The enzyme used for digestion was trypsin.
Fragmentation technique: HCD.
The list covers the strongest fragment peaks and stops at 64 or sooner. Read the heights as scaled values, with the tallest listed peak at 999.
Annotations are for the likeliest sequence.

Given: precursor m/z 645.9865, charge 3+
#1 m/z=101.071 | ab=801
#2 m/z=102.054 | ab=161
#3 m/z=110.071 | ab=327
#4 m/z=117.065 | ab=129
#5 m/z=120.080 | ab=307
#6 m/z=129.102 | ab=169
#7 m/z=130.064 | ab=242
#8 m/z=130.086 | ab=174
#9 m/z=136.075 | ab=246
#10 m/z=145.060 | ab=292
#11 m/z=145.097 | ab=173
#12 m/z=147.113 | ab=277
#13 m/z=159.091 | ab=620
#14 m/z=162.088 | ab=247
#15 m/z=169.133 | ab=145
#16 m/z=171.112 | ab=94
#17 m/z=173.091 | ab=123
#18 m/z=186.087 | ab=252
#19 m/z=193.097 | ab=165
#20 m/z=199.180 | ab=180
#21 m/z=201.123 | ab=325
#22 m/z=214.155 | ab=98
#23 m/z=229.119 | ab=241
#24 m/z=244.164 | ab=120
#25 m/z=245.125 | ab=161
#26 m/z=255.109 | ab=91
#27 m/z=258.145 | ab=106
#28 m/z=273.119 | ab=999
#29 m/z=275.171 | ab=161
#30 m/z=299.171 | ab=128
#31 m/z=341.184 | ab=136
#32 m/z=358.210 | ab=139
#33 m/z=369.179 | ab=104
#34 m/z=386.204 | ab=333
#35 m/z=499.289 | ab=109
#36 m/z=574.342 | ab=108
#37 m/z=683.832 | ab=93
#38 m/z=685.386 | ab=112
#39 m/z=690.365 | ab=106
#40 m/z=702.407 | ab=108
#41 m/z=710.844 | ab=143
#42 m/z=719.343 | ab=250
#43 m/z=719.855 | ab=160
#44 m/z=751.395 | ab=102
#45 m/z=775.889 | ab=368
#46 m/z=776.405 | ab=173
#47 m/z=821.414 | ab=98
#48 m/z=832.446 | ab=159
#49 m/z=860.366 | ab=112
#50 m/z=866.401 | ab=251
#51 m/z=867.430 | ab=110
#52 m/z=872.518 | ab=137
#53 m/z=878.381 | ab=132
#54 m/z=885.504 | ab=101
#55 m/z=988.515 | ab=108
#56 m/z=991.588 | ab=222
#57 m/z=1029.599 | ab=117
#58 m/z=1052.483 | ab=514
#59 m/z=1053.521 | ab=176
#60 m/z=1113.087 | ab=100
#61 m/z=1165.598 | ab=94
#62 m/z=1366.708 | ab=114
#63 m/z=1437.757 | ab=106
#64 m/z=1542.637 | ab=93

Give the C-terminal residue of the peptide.
Lysine [K].

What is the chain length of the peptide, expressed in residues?
The peptide is 17 residues long.

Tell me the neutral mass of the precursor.
1934.938 Da, from (m/z − 1.00728) × 3.

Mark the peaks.
Imm-Q = 101.07; a2 = 117.07; y1-H2O = 129.10; y1-NH3 = 130.09; b2 = 145.06; y1 = 147.11; Imm-W = 159.09; a3 = 245.13; b3-H2O = 255.11; b3 = 273.12; int(GQL) = 299.17; a4 = 358.21; b4-NH3 = 369.18; b4 = 386.20; b5 = 499.29; y12++ = 719.34; y13++ = 775.89; y7 = 866.40; y8 = 1052.48

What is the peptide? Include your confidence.
SGQLIANSIWDSVM[+15.9949]RDK (prob. 0.90)

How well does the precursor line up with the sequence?
The error is -7.4 ppm, given a calculated m/z of 645.9913.

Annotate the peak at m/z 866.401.
m/z 866.401 is labelled y7, which refers to the last 7 residues (DSVMRDK), charge 1+.

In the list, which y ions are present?
y1, y7, y8, y12 and y13.

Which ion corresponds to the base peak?
The peak at m/z 273.119 comes from b3, that is, the first 3 residues (SGQ), charge 1+.